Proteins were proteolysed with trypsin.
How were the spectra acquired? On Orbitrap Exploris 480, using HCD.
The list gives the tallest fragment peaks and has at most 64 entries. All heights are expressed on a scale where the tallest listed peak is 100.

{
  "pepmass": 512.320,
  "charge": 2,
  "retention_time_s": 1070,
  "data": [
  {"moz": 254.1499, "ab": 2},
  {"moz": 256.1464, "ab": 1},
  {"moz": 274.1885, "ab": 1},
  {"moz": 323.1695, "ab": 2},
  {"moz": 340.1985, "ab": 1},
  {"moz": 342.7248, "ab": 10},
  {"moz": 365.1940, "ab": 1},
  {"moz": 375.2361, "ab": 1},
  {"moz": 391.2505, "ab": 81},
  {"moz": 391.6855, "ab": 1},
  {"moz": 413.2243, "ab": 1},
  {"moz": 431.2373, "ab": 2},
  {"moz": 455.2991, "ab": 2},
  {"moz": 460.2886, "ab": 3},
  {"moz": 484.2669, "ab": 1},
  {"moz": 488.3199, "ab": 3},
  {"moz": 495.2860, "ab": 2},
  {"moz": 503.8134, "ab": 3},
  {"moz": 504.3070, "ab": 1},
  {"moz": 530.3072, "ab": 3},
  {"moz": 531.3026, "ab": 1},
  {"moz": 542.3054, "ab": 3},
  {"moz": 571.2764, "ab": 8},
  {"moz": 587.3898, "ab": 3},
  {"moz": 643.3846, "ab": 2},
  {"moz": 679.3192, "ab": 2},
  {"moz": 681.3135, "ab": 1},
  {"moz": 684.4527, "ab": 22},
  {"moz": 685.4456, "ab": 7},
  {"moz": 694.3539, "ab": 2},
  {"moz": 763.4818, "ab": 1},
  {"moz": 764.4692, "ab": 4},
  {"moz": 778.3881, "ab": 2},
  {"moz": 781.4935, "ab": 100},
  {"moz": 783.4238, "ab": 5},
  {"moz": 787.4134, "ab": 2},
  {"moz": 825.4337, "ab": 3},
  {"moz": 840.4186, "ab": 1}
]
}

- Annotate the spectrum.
  y3 +SLR 375.2361
y4 +L 488.3199
y5 +V 587.3898
y6 2+ +P 342.7248
y7 +P 781.4935
y7 2+ 391.2505
y8 2+ +K 455.2991
b3 +NKP 340.1985
y7-H2O 763.4818
y7-NH3 764.4692
b3-NH3 323.1695

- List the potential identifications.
  NKPPVLSLR (confidence 99%)

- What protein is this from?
  DNA-directed RNA polymerase subunit omega (rpoZ, Q1D2S6), residues 43 to 51.

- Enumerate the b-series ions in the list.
  b3.

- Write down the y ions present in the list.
  y3, y4, y5, y6, y7 and y8.

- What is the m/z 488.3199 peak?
  That peak, m/z 488.3199, is y4: the last 4 residues (LSLR), charge 1+.